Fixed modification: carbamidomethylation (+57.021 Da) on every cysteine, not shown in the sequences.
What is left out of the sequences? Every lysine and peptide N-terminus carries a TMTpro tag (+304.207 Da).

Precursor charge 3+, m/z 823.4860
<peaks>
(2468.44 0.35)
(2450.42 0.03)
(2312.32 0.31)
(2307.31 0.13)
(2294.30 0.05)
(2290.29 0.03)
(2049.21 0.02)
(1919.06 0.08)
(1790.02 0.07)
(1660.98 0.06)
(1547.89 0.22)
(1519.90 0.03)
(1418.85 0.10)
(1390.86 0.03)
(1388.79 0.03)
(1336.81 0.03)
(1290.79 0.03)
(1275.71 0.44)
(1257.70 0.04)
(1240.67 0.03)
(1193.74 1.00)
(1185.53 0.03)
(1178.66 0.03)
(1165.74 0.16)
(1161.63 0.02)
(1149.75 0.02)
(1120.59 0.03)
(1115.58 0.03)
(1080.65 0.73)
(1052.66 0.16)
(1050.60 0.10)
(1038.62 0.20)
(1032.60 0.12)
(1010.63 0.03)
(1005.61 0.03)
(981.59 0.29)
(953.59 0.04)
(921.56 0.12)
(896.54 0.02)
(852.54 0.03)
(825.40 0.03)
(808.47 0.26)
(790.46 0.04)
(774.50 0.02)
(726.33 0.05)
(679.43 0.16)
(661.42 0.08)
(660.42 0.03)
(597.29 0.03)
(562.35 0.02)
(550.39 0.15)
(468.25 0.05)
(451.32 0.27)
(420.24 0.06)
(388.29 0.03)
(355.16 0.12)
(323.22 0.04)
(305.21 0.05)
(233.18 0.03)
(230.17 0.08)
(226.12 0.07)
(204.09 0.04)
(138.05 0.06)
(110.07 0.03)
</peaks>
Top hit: DKEVIPQEIEEVK
Probability: 99%
Other possibilities: none in contention
Molecular formula: C92[13C]21H189N19[15N]6O34; Calculated monoisotopic mass: 2467.4355 Da; Intensity explained: 81%; Observed mass: 2467.436 Da
Matched peaks: b5 = 1193.74, b4 = 1080.65, y8 = 1275.71, precursor = 2468.44, b3 = 981.59, y1 = 451.32, y4 = 808.47, b8 = 1547.89, a5 = 1165.74, y3 = 679.43, a4 = 1052.66, y2 = 550.39, int. PQE = 355.16, y5 = 921.56, y6-18 = 1032.60, b7 = 1418.85, y6 = 1050.60, y3-18 = 661.42, b11 = 1919.06, int. PQ = 226.12, b10 = 1790.02, b9 = 1660.98, b1 = 420.24, int. IPQE = 468.25, cleaved tag = 305.21, int. PQEIEE = 726.33, a3 = 953.59, y8-18 = 1257.70, y4-18 = 790.46, b6 = 1290.79, a8 = 1519.90, y7 = 1178.66, int. PQEIE = 597.29, y9 = 1388.79, a7 = 1390.86, b2 = 852.54, int. KEVI = 774.50, y12 = 2049.21, int. KE = 562.35, y7-17 = 1161.63

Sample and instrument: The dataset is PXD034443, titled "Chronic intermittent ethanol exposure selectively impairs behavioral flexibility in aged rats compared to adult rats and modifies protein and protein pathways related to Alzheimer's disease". The biological material was derived from Rattus norvegicus. Conditions of this sample: material: hippocampus; time: young adult (8 weeks old at start); tmt mix: ethanol gavage and water gavage rats; fraction: 19. Digest: trypsin. MS used: Q Exactive HF.